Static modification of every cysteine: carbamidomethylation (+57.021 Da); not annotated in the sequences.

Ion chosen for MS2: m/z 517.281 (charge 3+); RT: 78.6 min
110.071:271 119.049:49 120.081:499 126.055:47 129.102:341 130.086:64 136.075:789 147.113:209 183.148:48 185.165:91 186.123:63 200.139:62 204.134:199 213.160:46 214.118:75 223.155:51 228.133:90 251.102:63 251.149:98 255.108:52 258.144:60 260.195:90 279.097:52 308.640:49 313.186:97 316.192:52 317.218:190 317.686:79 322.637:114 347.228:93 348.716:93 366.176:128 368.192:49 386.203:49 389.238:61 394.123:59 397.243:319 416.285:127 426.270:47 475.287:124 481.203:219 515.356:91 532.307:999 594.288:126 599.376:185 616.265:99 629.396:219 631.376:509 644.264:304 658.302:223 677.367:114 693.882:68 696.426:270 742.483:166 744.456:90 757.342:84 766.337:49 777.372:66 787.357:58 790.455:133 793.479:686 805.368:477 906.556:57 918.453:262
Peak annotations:
  147.113 y1 +K
  389.238 y3 +LE
  599.376 y5 +PI
  696.426 y6 +P
  348.716 y6^2+
  793.479 y7 +P
  397.243 y7^2+
  906.556 y8 +I
  693.882 y12^2+
  279.097 b2 +YD
  394.123 b3 +D
  644.264 b5 +IH
  322.637 b5^2+
  757.342 b6 +I
  129.102 y1-H2O
  130.086 y1-NH3
  258.144 y2-H2O
  251.102 a2
  616.265 a5
  366.176 int. DIH
  481.203 int. DDIH
  110.071 immonium H
  136.075 immonium Y
Ranking:
* YDDIHIPPPILEK: 0.99
Modified residues: none
Elemental formula: C73H112N16O21
Calculated monoisotopic mass: 1548.8188 Da
Explained intensity: 43%
Bonds covered: 9 of 12
Precursor neutral mass: 1548.821 Da

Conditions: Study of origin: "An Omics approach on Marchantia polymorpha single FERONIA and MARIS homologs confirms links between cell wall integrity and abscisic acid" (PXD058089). In terms of species, the sample is from Marchantia polymorpha. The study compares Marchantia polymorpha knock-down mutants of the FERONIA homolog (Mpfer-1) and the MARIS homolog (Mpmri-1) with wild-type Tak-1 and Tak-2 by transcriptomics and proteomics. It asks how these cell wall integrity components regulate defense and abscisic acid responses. Experimental condition: run type: fraction series; material: thallus with rhizoids; pooled conditions: Tak-1, Tak-2, Mpfer-1, Mpmri-1; extract: strong cation exchange fractionation; fraction: SCX fraction 7. Enzyme used for proteolysis: trypsin. Fragmentation by HCD; spectra measured on Q Exactive Plus.